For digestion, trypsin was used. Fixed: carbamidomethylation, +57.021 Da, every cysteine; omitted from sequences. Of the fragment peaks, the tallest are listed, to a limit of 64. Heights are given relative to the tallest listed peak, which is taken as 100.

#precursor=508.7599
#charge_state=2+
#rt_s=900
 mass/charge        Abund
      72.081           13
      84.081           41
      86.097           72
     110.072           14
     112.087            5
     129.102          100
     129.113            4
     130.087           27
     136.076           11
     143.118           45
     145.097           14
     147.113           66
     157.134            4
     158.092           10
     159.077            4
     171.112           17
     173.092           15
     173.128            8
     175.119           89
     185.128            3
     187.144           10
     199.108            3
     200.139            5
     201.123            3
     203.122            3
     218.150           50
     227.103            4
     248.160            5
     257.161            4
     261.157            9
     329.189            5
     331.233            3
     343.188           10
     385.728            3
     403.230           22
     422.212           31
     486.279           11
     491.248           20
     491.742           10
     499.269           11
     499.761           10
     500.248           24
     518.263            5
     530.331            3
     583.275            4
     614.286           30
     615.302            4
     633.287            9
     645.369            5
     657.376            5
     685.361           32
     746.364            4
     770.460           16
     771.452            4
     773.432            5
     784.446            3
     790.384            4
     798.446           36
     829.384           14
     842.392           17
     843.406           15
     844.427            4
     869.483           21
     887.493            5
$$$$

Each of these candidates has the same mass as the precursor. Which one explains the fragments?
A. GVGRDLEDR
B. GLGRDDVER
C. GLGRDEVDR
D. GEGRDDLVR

B

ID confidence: 0.95
Ion assignments: imm V at 72.081, imm L/I at 86.097, imm R-17 at 112.087, imm R at 129.113, a2 at 143.118, y1-17 at 158.092, b2 at 171.112, y1 at 175.119, a3 at 200.139, y3 at 403.230, b5 at 499.269, p-18^2+ at 499.761, p-17^2+ at 500.248, y4 at 518.263, b6 at 614.286, y5 at 633.287, y7-17 at 829.384, b8 at 842.392